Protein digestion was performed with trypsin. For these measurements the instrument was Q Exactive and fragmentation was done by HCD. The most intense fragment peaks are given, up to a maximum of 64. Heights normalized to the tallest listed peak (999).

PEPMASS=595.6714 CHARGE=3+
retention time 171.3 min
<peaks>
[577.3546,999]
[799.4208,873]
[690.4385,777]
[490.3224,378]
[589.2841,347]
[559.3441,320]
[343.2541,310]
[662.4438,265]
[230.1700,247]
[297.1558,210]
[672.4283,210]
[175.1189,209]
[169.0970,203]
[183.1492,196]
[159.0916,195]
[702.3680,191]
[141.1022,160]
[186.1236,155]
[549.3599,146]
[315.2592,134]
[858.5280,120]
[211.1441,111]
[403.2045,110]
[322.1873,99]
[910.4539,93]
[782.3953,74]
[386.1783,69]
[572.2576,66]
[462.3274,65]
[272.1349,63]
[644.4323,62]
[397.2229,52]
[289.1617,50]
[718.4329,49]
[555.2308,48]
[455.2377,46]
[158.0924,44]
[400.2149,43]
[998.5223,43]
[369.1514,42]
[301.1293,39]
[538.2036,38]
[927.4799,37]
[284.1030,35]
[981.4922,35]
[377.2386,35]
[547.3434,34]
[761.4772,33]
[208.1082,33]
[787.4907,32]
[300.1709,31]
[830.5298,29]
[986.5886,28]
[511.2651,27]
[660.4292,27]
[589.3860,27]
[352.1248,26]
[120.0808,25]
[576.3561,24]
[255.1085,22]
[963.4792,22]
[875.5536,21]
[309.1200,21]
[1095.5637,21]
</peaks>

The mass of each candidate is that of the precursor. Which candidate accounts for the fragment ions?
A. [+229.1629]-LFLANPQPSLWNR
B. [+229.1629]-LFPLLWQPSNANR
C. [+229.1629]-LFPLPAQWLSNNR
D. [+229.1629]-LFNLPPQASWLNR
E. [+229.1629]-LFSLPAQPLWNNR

E ([+229.1629]-LFSLPAQPLWNNR).

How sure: very strong, 99%
Peak annotations:
175.1189 → y1
289.1617 → y2
403.2045 → y3
589.2841 → y4
702.3680 → y5
799.4208 → y6
400.2149 → y6^2
927.4799 → y7
998.5223 → y8
1095.5637 → y9
343.2541 → b1
490.3224 → b2
577.3546 → b3
690.4385 → b4
787.4907 → b5
858.5280 → b6
986.5886 → b7
158.0924 → y1-17
272.1349 → y2-17
386.1783 → y3-17
572.2576 → y4-17
782.3953 → y6-17
910.4539 → y7-17
981.4922 → y8-17
559.3441 → b3-18
672.4283 → b4-18
315.2592 → a1
462.3274 → a2
549.3599 → a3
662.4438 → a4
830.5298 → a6
141.1022 → PA-28 internal
169.0970 → PA internal
183.1492 → LP-28 internal
211.1441 → LP internal
297.1558 → PAQ internal
300.1709 → LW internal
301.1293 → WN internal
397.2229 → PLW internal
511.2651 → PLWN internal
120.0808 → imm F
159.0916 → imm W
230.1700 → cleaved tag